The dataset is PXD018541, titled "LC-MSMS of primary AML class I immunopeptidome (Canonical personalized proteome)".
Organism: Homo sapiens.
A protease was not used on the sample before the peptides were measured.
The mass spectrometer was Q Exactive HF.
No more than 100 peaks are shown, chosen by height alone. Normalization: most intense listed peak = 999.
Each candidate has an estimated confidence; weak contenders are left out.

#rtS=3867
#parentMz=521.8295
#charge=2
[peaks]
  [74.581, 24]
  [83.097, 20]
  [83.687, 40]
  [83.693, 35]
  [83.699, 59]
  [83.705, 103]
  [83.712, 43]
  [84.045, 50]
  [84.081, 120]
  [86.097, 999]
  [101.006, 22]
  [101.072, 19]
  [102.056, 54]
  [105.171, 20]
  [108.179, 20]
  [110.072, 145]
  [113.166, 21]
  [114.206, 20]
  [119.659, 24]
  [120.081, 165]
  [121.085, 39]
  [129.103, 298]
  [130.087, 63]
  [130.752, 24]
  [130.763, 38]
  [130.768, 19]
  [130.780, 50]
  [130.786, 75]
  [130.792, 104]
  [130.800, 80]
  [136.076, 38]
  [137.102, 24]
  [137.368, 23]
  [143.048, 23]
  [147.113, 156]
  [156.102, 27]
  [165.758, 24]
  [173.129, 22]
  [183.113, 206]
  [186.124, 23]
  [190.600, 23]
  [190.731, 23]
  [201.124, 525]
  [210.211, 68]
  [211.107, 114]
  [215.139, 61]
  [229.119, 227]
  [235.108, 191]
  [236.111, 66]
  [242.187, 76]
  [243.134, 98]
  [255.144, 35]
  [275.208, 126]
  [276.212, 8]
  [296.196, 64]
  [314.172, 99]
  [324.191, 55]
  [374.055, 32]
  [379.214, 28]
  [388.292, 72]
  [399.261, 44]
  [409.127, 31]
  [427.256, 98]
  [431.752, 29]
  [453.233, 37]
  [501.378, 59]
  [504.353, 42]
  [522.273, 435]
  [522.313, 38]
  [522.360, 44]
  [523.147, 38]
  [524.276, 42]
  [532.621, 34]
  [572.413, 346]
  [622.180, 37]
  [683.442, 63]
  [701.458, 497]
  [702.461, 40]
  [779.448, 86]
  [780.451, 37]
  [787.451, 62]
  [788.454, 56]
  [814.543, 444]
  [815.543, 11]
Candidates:
1. EVIEALLKK	secure, 99%
PTMs: none
Chemical formula: C48H87N11O14
Monoisotopic mass: 1041.6434 Da
Explained intensity: 61%
Bonds covered: 7 of 8
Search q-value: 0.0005
Protein: Ras association domain-containing protein 3 (RASSF3, Q86WH2)
Residues: 123-131
Precursor neutral mass: 1041.644 Da
Peak annotations: 84.045 [imm E-H2O] | 84.081 [imm K-NH3] | 86.097 [imm L/I] | 102.056 [a1] | 129.103 [y1-H2O] | 130.087 [y1-NH3] | 147.113 [y1] | 201.124 [a2] | 211.107 [b2-H2O] | 215.139 [IE-CO internal] | 229.119 [b2] | 242.187 [LK internal] | 243.134 [IE internal] | 275.208 [y2] | 276.212 [y2 iso1] | 314.172 [IEA internal] | 324.191 [b3-H2O] | 388.292 [y3] | 399.261 [y7-NH3^2] | 427.256 [IEAL internal] | 453.233 [b4-H2O] | 501.378 [y4] | 524.276 [b5-H2O] | 572.413 [y5] | 683.442 [y6-H2O] | 701.458 [y6] | 702.461 [y6 iso1] | 814.543 [y7] | 815.543 [y7 iso1]